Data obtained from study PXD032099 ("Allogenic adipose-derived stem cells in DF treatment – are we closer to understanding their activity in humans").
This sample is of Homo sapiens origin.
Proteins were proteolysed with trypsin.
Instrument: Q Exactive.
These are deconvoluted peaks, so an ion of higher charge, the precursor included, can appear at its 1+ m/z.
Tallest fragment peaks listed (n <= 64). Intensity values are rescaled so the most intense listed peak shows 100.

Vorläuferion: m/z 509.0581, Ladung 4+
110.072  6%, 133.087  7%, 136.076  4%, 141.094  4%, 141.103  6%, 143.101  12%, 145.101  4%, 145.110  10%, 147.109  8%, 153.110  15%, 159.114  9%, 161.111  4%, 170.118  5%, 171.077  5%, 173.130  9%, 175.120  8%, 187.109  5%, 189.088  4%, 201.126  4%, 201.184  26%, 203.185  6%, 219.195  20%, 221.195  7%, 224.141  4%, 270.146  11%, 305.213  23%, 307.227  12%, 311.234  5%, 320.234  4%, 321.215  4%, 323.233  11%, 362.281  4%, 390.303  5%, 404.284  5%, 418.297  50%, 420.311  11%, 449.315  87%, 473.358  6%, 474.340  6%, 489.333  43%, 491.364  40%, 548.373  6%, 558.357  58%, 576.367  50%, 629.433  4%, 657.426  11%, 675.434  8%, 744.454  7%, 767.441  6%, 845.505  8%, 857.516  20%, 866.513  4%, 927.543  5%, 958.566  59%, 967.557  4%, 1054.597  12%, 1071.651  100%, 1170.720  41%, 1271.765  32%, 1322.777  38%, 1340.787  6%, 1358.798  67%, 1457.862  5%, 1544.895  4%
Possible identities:
#1 (itraq8)-LASVSTVLTSK(itraq8)YR (secure, 99%)
Modified residues: an iTRAQ 8-plex tag on the N-terminus and an iTRAQ 8-plex tag on K11; Molecular formula: C77[13C]14H157N23[15N]2O26; Precursor error: -5.4 ppm; Bonds covered: 10 of 12; Protein's organism: Homo sapiens; Specificity: one end was not made by the enzyme; Residues whose order the peaks leave open: S10-Y12
Fragment annotation: 1071.651 (y6) | 1358.798 (y9) | 958.566 (y5) | 558.357 (b3-18) | 576.367 (b3) | 418.297 (b1) | 489.333 (b2) | 1170.720 (y7) | 1271.765 (y8) | 305.213 (intact tag) | 857.516 (y4) | 657.426 (b4-18) | 159.114 (internal SV-28) | 845.505 (b6-18) | 175.120 (y1) | 675.434 (b4) | 744.454 (b5-18) | 1340.787 (y9-18) | 548.373 (a3) | 1457.862 (y10) | 390.303 (a1) | 171.077 (internal ST-18) | 187.109 (internal SV) | 189.088 (internal ST) | 1544.895 (y11) | 136.076 (imm(Y))